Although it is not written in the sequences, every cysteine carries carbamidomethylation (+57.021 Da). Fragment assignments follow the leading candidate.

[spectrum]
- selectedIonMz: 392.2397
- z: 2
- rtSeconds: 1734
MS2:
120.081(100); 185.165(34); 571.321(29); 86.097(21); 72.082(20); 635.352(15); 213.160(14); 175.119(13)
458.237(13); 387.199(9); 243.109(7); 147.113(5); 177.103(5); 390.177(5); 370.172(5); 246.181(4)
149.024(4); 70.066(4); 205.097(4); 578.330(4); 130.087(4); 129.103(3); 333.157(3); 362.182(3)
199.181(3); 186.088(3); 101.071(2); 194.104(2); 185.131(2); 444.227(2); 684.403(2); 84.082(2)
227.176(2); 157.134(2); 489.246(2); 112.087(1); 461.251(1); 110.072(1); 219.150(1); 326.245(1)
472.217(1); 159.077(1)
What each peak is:
Imm-P 70.066
Imm-V 72.082
Imm-L/I 86.097
Imm-R-NH3 112.087
y1 175.119
a2 185.165
internal LL-CO 199.181
b2 213.160
internal LL 227.176
b3 326.245
y3-NH3 370.172
y3 387.199
y4 458.237
y5 571.321
y6 684.403
First choice: VLLAPDR
ID confidence: 99%
Formula: C35H62N10O10 | Monoisotopic mass: 782.4650 Da | Explained intensity: 47% | Cleavages seen: 5 of 6 | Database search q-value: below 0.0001 | Precursor neutral mass: 782.465 Da

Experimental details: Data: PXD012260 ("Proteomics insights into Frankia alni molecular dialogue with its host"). The sample was taken from Frankia alni ACN14a. Recorded for this sample: strain: ACN14a. Digestion was done with trypsin. The instrument used was Q Exactive.